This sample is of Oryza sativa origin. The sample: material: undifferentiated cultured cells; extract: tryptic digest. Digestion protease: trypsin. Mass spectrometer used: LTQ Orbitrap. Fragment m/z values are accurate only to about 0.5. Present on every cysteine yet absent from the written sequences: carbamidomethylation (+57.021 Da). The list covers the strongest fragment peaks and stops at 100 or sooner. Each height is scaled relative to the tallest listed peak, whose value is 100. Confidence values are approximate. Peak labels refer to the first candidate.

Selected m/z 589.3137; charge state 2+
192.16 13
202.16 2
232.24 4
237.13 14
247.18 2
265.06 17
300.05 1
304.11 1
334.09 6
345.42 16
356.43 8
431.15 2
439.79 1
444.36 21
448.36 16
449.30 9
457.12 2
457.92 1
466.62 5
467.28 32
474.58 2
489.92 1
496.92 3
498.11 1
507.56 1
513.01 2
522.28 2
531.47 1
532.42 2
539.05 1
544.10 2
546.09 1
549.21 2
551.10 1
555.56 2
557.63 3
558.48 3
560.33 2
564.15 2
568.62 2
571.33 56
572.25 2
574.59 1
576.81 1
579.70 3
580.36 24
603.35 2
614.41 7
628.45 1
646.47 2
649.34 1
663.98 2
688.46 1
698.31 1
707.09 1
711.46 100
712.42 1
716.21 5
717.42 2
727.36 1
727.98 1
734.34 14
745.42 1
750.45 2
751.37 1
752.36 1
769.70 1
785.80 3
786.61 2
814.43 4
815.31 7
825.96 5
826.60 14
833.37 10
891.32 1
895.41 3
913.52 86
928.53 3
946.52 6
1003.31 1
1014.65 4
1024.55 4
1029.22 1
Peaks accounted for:
- y2 +GR, 232.24
- y3 +L, 345.42
- y4 +V, 444.36
- y6 +GL, 614.41
- y7 +P, 711.46
- y7^2+, 356.43
- y8 +D, 826.60
- y9 +S, 913.52
- y10 +T, 1014.65
- b2 +YT, 265.06
- b4 +SD, 467.28
- b7 +PGL, 734.34
- b8 +V, 833.37
- b9 +L, 946.52
- y9-H2O, 895.41
- y9-H2O^2+, 448.36
- b2-H2O, 247.18
- b3-H2O, 334.09
- b7-H2O, 716.21
- b8-H2O, 815.31
- b9-H2O, 928.53
- a2, 237.13
- precursor-H2O^2+, 580.36
- y7 isotope, 712.42
ID: YTSDPGLVLGR, probability 99%
Mods: none; Formula: C52H84N14O17; Mass error: -0.9 ppm; Matched intensity: 70%; Bonds covered: 8 of 10; Neutral mass: 1176.613 Da